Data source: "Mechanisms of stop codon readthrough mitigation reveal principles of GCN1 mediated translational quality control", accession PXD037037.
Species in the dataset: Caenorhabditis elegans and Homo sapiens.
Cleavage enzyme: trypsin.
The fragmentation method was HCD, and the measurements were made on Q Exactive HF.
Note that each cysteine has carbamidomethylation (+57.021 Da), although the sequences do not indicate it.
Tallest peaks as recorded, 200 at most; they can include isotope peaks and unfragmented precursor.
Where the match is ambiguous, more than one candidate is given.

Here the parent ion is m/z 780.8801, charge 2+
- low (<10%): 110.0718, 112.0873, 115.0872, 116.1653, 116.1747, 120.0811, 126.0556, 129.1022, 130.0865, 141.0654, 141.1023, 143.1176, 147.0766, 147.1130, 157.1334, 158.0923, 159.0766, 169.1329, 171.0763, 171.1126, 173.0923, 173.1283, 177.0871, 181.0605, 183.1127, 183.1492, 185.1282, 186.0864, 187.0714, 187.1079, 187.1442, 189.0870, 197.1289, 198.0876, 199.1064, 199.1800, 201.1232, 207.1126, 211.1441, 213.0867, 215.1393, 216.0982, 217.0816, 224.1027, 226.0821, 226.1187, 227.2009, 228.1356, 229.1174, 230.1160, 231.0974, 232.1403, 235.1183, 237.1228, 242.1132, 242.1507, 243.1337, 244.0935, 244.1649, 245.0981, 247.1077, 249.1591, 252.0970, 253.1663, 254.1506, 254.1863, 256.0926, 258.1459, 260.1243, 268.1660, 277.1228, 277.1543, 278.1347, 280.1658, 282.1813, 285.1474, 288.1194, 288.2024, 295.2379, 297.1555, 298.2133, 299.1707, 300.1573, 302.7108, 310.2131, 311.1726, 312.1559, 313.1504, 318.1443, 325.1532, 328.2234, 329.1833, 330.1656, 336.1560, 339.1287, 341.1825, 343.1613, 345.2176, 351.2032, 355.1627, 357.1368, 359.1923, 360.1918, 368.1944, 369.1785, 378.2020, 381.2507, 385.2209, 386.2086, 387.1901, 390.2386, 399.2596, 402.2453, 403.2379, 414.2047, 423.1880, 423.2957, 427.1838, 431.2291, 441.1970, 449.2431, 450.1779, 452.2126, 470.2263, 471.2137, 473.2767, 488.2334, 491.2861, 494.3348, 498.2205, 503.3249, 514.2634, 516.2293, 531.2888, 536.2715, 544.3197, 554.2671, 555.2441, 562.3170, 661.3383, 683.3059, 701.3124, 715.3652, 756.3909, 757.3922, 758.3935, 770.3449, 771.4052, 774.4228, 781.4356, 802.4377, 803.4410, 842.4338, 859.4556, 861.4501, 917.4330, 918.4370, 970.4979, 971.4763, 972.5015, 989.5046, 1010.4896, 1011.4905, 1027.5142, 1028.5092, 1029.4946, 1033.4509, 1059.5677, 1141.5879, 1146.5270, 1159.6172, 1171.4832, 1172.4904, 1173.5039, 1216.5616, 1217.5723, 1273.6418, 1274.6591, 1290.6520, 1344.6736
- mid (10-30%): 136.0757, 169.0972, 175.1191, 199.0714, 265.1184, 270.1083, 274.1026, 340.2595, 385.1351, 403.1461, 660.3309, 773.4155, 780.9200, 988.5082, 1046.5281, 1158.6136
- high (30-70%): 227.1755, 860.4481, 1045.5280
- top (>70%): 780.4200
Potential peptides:
  ESADLGQSIEENLR, high
PTMs: none | Elemental formula: C63H105N19O27 | Cleavages seen: 12 of 13 | Protein: Spectrin beta chain (sma-1, G5EFW3) | Residues: 1883-1896 | Protein's organism: Caenorhabditis elegans | Observed mass: 1559.746 Da
Assigned peaks: 112.0873 = imm. R-NH3; 141.0654 = int(SA-H2O); 143.1176 = int(LG-CO); 158.0923 = y1-NH3; 159.0766 = int(SA); 171.1126 = int(LG); 173.1283 = int(SI-CO); 175.1191 = y1; 183.1127 = int(SI-H2O); 186.0864 = int(GQ); 187.0714 = int(AD); 189.0870 = a2; 198.0876 = int(QS-H2O); 199.0714 = b2-H2O; 201.1232 = int(SI); 215.1393 = int(IE-CO); 216.0982 = int(QS); 217.0816 = b2; 226.0821 = int(EN-H2O); 228.1356 = int(NL); 229.1174 = int(DL); 243.1337 = int(IE); 244.0935 = int(EN); 245.0981 = int(EN) M+1; 256.0926 = int(SAD-H2O); 260.1243 = a3; 270.1083 = b3-H2O; 274.1026 = int(SAD); 288.1194 = b3; 288.2024 = y2; 299.1707 = int(LGQ); 300.1573 = int(ADL); 311.1726 = int(QSI-H2O); 312.1559 = int(SIE-H2O); 329.1833 = int(QSI); 330.1656 = int(SIE); 385.1351 = b4-H2O; 385.2209 = y3-NH3; 387.1901 = int(SADL); 402.2453 = y3; 403.1461 = b4; 488.2334 = a5; 498.2205 = b5-H2O; 514.2634 = y4-NH3; 516.2293 = b5; 531.2888 = y4; 555.2441 = b6-H2O; 660.3309 = y5; 661.3383 = y5 M+1; 683.3059 = b7-H2O; 701.3124 = b7; 756.3909 = y6-NH3; 773.4155 = y6; 774.4228 = y6 M+1; 842.4338 = y7-H2O; 860.4481 = y7; 861.4501 = y7 M+1; 970.4979 = y8-H2O; 971.4763 = y8-NH3; 988.5082 = y8; 989.5046 = y8 M+1; 1027.5142 = y9-H2O; 1028.5092 = y9-NH3; 1045.5280 = y9; 1046.5281 = y9 M+1; 1141.5879 = y10-NH3; 1158.6136 = y10; 1159.6172 = y10 M+1; 1273.6418 = y11; 1344.6736 = y12